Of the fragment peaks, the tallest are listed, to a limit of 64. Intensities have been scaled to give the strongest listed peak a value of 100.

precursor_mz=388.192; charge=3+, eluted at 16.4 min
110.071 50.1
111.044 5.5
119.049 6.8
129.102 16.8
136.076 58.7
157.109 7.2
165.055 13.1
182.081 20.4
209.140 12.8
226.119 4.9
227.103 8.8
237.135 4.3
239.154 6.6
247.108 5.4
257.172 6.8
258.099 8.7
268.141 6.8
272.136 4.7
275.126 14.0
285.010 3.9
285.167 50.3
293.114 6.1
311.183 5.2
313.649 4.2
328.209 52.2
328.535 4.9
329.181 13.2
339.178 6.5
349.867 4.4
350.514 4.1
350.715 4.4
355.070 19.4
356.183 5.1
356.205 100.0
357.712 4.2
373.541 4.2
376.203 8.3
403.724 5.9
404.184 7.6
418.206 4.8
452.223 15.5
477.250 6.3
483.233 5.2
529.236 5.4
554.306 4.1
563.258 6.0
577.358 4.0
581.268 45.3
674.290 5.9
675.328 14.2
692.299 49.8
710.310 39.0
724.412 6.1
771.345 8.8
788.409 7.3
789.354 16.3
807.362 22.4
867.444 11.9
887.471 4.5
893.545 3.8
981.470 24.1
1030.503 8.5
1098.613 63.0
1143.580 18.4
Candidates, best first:
1. RQAPEERNY, probability 99%
Molecular formula: C48H75N17O17 | Backbone bonds with an ion: 7 of 8 | From protein: Unconventional myosin-VIIb (MYO7B, Q6PIF6) | Location: 244-252 | Organism: Homo sapiens | Residues whose order the peaks leave open: R1-Q2
Fragment assignments:
136.076	imm Y
182.081	y1
227.103	internal-PE
257.172	a2
268.141	b2-NH3
285.167	b2
328.209	a3
339.178	b3-NH3
356.205	b3
404.184	y6^2
452.223	y3
529.236	internal-EERN
563.258	y4-H2O
581.268	y4
692.299	y5-H2O
710.310	y5
789.354	y6-H2O
807.362	y6
867.444	b7

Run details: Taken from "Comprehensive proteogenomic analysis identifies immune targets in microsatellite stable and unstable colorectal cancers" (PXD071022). Species sampled: Homo sapiens. Recorded for this sample: material: primary tumor tissue (colon); clinical group: colorectal adenocarcinoma; extract: HLA class I peptides (W6/32 immunoprecipitation). No protease step here; the peptides were measured undigested. Data acquired on Orbitrap Ascend.